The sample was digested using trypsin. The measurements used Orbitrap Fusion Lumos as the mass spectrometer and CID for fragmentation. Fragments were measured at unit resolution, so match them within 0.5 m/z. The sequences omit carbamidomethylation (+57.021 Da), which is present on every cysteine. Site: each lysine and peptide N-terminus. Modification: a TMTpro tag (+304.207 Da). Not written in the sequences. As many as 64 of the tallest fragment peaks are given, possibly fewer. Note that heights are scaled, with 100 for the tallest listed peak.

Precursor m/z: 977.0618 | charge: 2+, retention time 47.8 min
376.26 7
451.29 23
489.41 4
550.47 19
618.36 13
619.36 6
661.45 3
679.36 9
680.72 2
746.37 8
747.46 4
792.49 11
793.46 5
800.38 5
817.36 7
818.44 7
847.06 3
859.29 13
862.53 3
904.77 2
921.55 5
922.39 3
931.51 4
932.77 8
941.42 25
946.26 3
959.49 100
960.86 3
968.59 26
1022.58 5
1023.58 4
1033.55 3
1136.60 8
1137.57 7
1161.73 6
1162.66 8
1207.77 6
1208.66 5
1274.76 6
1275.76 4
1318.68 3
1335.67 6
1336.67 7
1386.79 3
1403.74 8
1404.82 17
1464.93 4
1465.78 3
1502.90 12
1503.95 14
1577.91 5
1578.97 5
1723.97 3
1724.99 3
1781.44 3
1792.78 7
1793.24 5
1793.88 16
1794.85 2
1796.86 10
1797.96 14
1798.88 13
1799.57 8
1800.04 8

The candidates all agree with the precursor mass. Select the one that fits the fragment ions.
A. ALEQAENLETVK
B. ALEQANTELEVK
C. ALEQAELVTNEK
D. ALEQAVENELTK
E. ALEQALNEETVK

B (ALEQANTELEVK).

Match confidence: 0.99
Explained peaks:
m/z 451.29: y1
m/z 550.47: y2
m/z 679.36: y3
m/z 792.49: y4
m/z 921.55: y5
m/z 1022.58: y6
m/z 1136.60: y7
m/z 1207.77: y8
m/z 1335.67: y9
m/z 1577.91: y11
m/z 376.26: b1
m/z 489.41: b2
m/z 618.36: b3
m/z 746.37: b4
m/z 817.36: b5
m/z 931.51: b6
m/z 1161.73: b8
m/z 1274.76: b9
m/z 1403.74: b10
m/z 1502.90: b11
m/z 661.45: y3-H2O
m/z 1318.68: y9-NH3
m/z 800.38: b5-NH3
m/z 1386.79: b10-NH3
m/z 619.36: b3 isotope
m/z 747.46: b4 isotope
m/z 793.46: y4 isotope
m/z 922.39: y5 isotope
m/z 1023.58: y6 isotope
m/z 1137.57: y7 isotope
m/z 1208.66: y8 isotope
m/z 1275.76: b9 isotope
m/z 1503.95: b11 isotope
m/z 1578.97: y11 isotope